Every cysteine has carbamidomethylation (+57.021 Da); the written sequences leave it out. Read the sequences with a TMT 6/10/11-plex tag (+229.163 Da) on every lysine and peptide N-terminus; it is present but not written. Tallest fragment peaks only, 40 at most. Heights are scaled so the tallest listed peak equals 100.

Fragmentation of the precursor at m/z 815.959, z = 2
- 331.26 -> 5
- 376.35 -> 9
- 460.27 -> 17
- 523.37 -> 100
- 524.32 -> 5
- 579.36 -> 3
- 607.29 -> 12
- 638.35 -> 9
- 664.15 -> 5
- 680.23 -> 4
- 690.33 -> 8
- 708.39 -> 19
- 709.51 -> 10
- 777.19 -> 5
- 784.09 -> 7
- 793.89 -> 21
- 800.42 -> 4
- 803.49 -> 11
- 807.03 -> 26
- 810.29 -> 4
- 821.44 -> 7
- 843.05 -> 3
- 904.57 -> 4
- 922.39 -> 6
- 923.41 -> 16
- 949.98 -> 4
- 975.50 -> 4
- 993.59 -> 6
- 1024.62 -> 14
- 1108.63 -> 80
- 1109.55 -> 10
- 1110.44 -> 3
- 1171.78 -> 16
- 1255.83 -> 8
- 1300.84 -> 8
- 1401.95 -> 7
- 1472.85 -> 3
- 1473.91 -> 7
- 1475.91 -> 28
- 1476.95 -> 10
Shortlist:
* TEFTITADFK (secure)
Elemental formula: C70[13C]8H121N13[15N]2O22; Calculated mass: 1629.9020 Da; Bond coverage: 9 of 9; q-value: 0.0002; Protein: Dynein heavy chain 17 (PAPYR_7802, A0ABQ8UEL3); Position in protein: 1556-1565; Organism: Paratrimastix pyriformis; Neutral mass: 1629.903 Da; Residues whose order the peaks leave open: none
Peak labels: 331.26 -> b1, 376.35 -> y1, 460.27 -> b2, 523.37 -> y2, 524.32 -> y2 13C, 579.36 -> a3, 607.29 -> b3, 638.35 -> y3, 680.23 -> a4, 690.33 -> b4-H2O, 708.39 -> b4, 803.49 -> b5-H2O, 807.03 -> precursor-H2O++, 810.29 -> y5, 821.44 -> b5, 904.57 -> b6-H2O, 922.39 -> b6, 923.41 -> y6, 975.50 -> b7-H2O, 993.59 -> b7, 1024.62 -> y7, 1108.63 -> b8, 1109.55 -> b8 13C, 1171.78 -> y8, 1255.83 -> b9, 1300.84 -> y9

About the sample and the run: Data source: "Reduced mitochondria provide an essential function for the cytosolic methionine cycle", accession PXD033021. Taxon: Paratrimastix pyriformis. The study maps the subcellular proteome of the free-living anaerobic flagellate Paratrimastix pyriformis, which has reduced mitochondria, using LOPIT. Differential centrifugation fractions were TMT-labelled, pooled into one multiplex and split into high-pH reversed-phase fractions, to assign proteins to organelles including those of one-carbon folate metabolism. Digestion enzyme: trypsin. Mass spectrometer: Orbitrap Fusion. Fragmentation method: CID. Expect fragment mass errors of up to 0.5 m/z.